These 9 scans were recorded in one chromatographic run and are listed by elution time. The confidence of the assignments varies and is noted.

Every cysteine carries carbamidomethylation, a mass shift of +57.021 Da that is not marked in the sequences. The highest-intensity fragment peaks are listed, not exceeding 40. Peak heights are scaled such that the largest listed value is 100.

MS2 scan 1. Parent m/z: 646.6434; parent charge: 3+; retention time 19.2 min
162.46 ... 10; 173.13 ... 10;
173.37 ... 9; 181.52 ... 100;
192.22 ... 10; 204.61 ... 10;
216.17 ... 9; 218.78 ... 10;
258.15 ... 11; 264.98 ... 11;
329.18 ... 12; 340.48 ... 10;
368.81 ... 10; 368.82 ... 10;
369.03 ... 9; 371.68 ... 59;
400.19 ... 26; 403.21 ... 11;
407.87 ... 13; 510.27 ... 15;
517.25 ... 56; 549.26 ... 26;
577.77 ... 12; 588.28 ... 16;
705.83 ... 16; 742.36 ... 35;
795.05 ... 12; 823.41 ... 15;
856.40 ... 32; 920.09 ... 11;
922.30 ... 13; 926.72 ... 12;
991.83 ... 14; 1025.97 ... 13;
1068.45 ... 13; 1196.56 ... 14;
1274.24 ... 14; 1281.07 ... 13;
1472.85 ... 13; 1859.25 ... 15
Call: SLGAAGAAGAGGPGSGGPGAGGGGGGR
Confidence in the match: 0.90
Chemical formula: C76H124N30O30 | Calculated mass: 1936.9100 Da | Backbone bonds with an ion: 11 of 26 | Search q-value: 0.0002 | Species: Chlamydomonas reinhardtii
Fragment ions:
ion	m/z
a2	173.13
b3	258.15
b4	329.18
y10^2	371.68
y11^2	400.19
y5	403.21
b7-H2O	510.27
y7	517.25
y15^2	549.26
y16^2	577.77
y8	588.28
y20^2	705.83
y10	742.36
b12-H2O	823.41
y12	856.40
b17	1196.56

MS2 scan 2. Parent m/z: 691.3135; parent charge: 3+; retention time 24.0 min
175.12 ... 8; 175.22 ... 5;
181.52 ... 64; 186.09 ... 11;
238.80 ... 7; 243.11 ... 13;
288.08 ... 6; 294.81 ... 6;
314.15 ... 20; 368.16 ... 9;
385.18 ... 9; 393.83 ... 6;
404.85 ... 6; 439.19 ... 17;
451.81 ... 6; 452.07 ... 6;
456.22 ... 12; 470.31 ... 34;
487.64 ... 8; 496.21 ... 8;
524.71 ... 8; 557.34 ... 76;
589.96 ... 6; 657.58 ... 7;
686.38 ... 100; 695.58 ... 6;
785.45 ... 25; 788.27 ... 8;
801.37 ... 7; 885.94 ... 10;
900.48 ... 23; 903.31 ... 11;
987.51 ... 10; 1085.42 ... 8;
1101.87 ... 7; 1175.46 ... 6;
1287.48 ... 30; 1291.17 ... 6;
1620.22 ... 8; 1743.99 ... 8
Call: NAGAAAGGGGGGGDDSDVESPVVR
Confidence in the match: 0.99
Chemical formula: C81H130N28O36 | Calculated mass: 2070.9203 Da | Backbone bonds with an ion: 12 of 23 | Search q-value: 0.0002 | Species: Chlamydomonas reinhardtii
Fragment ions:
ion	m/z
y1	175.12
b2	186.09
b3	243.11
int GDD	288.08
b4	314.15
b5-NH3	368.16
b5	385.18
b6-NH3	439.19
b6	456.22
y4	470.31
b7-NH3	496.21
y5	557.34
y6	686.38
y7	785.45
y8	900.48
y9	987.51
b15	1085.42
b17	1287.48

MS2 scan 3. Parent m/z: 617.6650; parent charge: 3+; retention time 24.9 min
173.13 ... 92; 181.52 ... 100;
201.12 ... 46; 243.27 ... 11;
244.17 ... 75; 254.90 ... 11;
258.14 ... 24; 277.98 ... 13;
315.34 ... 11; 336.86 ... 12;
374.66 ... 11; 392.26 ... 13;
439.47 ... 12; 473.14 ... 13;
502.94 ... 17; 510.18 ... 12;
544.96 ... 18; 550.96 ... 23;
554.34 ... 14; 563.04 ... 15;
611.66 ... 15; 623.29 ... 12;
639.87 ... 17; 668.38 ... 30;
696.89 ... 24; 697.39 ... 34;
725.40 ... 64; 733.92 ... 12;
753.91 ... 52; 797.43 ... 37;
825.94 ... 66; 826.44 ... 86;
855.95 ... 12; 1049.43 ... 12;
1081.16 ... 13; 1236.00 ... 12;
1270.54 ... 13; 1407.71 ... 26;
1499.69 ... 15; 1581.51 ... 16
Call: SLGSGGGGGGGGGGGLRAPVVPK
Confidence in the match: 0.90
Chemical formula: C77H131N27O26 | Calculated mass: 1849.9759 Da | Backbone bonds with an ion: 9 of 22 | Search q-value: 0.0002 | Species: Chlamydomonas reinhardtii
Fragment ions:
ion	m/z
a2	173.13
b2	201.12
y2	244.17
b3	258.14
y21^3	550.96
y12^2	554.34
p-H2O^3	611.66
y15^2	639.87
y16^2	668.38
y17^2	696.89
y17^2 13C	697.39
y18^2	725.40
y19^2	753.91
y20^2	797.43
y21^2	825.94
y21^2 13C	826.44

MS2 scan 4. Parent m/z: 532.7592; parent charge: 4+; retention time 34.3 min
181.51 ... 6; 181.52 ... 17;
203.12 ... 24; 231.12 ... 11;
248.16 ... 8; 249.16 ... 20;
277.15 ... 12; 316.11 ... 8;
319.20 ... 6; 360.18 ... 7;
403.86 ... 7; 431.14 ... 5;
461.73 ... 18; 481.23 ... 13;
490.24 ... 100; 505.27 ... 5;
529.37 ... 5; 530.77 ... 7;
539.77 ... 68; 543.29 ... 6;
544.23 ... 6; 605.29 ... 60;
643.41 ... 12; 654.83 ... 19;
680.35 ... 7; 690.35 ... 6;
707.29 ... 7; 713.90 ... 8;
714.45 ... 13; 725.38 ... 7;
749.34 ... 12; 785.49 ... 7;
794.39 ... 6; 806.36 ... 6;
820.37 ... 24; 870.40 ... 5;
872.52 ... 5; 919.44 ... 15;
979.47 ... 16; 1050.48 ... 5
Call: YLLDDEAVMVGGANHSHATK
Confidence in the match: 0.99
Chemical formula: C91H142N26O31S | Calculated mass: 2127.0055 Da | Backbone bonds with an ion: 13 of 19 | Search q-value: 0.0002
Fragment ions:
ion	m/z
int VM-CO	203.12
int VM	231.12
y2	248.16
a2	249.16
b2	277.15
int DEA	316.11
y3	319.20
y11^3	360.18
y12^3	403.86
int DDEA	431.14
y9^2	461.73
y10-H2O^2	481.23
y10^2	490.24
b4	505.27
y11-H2O^2	530.77
y11^2	539.77
y5	543.29
y12^2	605.29
y13^2	654.83
y6	680.35
y14^2	690.35
b6	749.34
y7	794.39
b7	820.37
b8	919.44
y10	979.47
b9	1050.48

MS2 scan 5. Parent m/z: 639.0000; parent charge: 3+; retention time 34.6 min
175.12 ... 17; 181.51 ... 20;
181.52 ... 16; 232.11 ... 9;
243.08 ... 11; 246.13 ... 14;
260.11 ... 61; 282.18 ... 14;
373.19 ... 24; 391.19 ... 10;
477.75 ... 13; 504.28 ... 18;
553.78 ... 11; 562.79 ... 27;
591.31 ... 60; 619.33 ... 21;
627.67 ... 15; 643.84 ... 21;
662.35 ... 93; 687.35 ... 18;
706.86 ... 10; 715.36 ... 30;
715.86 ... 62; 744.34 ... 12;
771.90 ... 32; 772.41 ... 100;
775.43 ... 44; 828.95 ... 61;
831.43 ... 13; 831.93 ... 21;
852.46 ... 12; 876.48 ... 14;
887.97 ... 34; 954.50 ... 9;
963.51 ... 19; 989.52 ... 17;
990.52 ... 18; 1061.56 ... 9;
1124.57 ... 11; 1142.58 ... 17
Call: VCIIGSGPAAHTAAVYTAR
Confidence in the match: 0.90
Chemical formula: C83H135N25O25S | Calculated mass: 1913.9782 Da | Backbone bonds with an ion: 7 of 18 | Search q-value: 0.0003 | Species: Chlamydomonas reinhardtii
Fragment ions:
ion	m/z
y1	175.12
a2	232.11
b2	260.11
b3	373.19
b7	687.35
y15^2	715.36
y16^2	771.90
y8	852.46
y9	989.52
y9 13C	990.52
Likely co-fragmented peptide: AALSRPETQSTLASLTDR (3+, m/z 639.67): y3 391.19, y4 504.28, y5 591.31, y6 662.35, y7 775.43, y8 876.48, b9 954.50, y9 963.51, b11 1142.58

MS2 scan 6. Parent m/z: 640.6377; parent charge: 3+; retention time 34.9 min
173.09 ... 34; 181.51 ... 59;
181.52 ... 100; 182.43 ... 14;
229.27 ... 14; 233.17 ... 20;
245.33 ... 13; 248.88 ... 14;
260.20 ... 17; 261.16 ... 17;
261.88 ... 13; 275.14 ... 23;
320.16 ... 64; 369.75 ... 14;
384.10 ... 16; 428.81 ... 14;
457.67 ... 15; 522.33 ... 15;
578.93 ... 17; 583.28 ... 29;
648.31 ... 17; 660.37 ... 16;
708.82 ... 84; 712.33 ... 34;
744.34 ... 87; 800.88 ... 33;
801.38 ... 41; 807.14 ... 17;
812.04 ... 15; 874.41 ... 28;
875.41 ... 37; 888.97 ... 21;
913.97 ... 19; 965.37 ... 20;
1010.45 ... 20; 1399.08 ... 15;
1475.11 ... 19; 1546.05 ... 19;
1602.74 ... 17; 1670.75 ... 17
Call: TAFIAGYGDVGKGCASAM[Oxidation]K
Confidence in the match: 0.60
Fragment ions:
ion	m/z
b2	173.09
b3	320.16
y17^3	583.28
y14^2	708.82
y15-CH4SO^2	712.33
y15^2	744.34
y16^2	800.88
y16^2 13C	801.38
y17^2	874.41

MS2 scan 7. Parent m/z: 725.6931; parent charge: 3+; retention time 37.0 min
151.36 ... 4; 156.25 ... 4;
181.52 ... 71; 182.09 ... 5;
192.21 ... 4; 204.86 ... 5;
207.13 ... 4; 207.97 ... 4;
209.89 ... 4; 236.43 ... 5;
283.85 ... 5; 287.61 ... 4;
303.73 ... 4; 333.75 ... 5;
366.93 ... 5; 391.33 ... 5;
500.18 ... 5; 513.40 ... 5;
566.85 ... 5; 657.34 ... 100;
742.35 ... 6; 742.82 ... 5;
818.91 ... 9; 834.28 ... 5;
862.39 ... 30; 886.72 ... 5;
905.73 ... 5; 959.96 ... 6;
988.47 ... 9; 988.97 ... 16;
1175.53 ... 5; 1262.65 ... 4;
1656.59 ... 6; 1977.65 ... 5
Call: AKGYTEPDPRDDLSGLDVAR
Confidence in the match: 0.60
Fragment ions:
ion	m/z
y12^2	657.34
y15-H2O^2	818.91
b8	862.39
y17^2	959.96
y18^2	988.47
y18^2 13C	988.97

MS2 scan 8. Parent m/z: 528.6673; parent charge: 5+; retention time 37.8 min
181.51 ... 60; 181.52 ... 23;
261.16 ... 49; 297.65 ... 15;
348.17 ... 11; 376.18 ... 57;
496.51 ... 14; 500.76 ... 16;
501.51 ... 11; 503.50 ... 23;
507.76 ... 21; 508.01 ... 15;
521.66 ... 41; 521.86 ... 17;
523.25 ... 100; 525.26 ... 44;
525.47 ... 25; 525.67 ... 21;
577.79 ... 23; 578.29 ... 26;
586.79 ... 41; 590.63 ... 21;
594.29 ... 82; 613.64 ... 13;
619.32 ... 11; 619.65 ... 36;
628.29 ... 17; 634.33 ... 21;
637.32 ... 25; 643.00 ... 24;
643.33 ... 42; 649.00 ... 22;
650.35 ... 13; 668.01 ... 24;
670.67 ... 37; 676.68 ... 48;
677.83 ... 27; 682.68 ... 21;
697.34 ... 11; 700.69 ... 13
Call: QSDKDKILEDIVAHHGSATAFDNK
Confidence in the match: 0.90
Chemical formula: C113H179N33O40 | Calculated mass: 2638.2987 Da | Backbone bonds with an ion: 8 of 23 | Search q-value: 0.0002 | Species: Chlamydomonas reinhardtii
Fragment ions:
ion	m/z
y2	261.16
y5^2	297.65
y6^2	348.17
y3	376.18
y4	523.25
p-NH3^5	525.26
p-NH3^5 13C	525.47
p-NH3^5 13C2	525.67
b10-H2O^2	577.79
b10-H2O^2 13C	578.29
b10^2	586.79
y5	594.29
y12^2	628.29
b11-H2O^2	634.33
b18^3	649.00
y13^2	677.83
b19^3	682.68

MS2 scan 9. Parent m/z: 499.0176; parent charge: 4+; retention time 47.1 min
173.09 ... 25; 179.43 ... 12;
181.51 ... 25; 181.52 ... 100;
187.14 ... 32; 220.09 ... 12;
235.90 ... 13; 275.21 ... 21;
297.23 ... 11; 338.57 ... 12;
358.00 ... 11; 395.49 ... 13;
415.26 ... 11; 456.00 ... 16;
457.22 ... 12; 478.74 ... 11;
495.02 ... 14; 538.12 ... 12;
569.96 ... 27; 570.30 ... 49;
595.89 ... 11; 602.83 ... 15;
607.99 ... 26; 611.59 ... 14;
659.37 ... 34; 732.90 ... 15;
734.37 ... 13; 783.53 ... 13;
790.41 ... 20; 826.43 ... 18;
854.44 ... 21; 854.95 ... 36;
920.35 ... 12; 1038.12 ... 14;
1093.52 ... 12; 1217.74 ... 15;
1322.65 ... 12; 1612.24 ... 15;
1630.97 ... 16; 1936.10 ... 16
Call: ATIGADFLTKEIEVDDKK
Confidence in the match: 0.90
Chemical formula: C88H145N21O31 | Calculated mass: 1992.0415 Da | Backbone bonds with an ion: 7 of 17 | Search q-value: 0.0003 | Species: Chlamydomonas reinhardtii
Fragment ions:
ion	m/z
b2	173.09
y2	275.21
y16^4	456.00
y15^3	569.96
y15^3 13C	570.30
y10^2	602.83
y11^2	659.37
y12^2	732.90
y13^2	790.41
y15^2	854.44
y15^2 13C	854.95

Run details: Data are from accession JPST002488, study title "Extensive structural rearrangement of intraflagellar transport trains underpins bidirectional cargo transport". The sample material stems from Chlamydomonas reinhardtii. Deciliated cilia cross-linked in situ with 1 mM DSSO, acetone precipitated, reduced, alkylated, digested with trypsin/LysC, C18 desalted, fractionated by Superdex 30 size exclusion chromatography; Orbitrap Eclipse LC-MS with FAIMS at several compensation voltages. Sample details: strain: CC-4422 (dhc1b-3, mt+); genotype: dhc1b-3 temperature-sensitive dynein-2 heavy chain mutant; material: cilia; treatment: 34 °C for 10 hours, in situ DSSO cross-linking; medium: Tris-acetate-phosphate (TAP); extract: DSSO cross-linked peptides, size exclusion chromatography fraction; fraction: SEC C4. The peptides result from digestion with trypsin. MS/MS acquired on Orbitrap Eclipse.